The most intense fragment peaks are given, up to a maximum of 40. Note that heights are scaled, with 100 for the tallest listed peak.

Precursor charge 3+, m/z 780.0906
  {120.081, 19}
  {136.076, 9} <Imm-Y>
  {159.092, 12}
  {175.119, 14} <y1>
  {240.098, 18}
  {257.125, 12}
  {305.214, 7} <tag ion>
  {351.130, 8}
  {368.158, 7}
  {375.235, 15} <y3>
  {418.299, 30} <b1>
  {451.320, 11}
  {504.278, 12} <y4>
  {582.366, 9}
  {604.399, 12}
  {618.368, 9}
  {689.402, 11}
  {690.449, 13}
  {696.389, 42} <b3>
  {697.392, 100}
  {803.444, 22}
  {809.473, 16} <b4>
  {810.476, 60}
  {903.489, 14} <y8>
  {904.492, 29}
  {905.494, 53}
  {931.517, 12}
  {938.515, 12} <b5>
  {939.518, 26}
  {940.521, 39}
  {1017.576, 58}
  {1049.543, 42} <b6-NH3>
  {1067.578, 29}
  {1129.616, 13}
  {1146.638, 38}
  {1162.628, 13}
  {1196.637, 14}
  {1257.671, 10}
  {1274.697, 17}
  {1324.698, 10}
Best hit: [+304.2071]-LYDIEQQQITNALESIR (confident)
Calculated monoisotopic mass: 2337.2501 Da
Explained intensity: 24%
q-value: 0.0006
Protein match: Lambda-crystallin homolog (Cryl1, Q811X6)
Residues: 34-50
Species: Rattus norvegicus
Order not fixed by the main ion series: Y2-D3, Q6-I9, T10-L13, S15-I16

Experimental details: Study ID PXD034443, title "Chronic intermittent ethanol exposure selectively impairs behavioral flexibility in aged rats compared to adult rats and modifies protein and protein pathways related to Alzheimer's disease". Species sampled: Rattus norvegicus. Recorded for this sample: material: hippocampus; time: young adult (8 weeks old at start); tmt mix: ethanol gavage and water gavage rats; fraction: 24. The digest was prepared with trypsin. MS used: Q Exactive HF.